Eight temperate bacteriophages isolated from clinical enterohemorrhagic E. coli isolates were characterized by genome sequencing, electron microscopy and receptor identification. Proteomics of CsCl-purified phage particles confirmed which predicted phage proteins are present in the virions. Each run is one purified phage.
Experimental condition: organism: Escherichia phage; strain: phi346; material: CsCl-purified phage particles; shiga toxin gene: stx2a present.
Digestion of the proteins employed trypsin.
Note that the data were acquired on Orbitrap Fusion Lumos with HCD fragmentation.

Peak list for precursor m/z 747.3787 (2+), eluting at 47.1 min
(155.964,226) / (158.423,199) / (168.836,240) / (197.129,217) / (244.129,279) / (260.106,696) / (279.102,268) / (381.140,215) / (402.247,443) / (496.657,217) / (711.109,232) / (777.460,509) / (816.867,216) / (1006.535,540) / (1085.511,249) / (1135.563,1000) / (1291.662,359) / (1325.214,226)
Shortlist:
1. MAGVENDYLVNIR (highly likely, 90%)
Chemical formula: C64H104N18O21S; Calculated mass: 1492.7344 Da; Precursor mass error: +5.6 ppm; Intensity explained: 56%; Cleavages seen: 6 of 12; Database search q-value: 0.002; Measured neutral mass: 1492.743 Da
Peak assignments: b3 (260.106); y3 (402.247); y6 (777.460); y8 (1006.535); y9 (1135.563); y11 (1291.662)